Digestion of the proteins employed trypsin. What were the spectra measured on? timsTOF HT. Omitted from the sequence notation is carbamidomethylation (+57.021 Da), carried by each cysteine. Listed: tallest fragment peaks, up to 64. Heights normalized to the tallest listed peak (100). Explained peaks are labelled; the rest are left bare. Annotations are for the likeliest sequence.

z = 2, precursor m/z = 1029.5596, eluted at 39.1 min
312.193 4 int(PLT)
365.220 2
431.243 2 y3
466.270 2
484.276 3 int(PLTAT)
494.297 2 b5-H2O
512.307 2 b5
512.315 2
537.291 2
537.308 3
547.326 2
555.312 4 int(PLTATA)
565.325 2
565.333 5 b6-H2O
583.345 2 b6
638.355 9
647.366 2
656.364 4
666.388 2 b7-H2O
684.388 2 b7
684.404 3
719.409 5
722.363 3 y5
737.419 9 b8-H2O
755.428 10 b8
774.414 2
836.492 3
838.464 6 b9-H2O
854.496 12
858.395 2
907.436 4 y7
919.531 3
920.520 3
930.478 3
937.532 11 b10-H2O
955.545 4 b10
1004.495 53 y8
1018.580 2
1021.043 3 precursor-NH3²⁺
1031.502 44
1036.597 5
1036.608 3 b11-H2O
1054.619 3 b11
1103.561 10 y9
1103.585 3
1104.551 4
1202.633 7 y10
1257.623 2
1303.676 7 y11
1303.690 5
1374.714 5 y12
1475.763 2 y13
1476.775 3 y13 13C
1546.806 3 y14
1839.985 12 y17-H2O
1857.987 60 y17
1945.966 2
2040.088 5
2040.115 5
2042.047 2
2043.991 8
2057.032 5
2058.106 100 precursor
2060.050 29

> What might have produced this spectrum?
TVPLTATATVVPGQQYHFK (confident, 99%)

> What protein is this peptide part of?
Gliding motility-associated C-terminal domain-containing protein (D1632_13400, A0A3M7L9A1), residues 262 to 280; it is shared, with other genes numbering 1.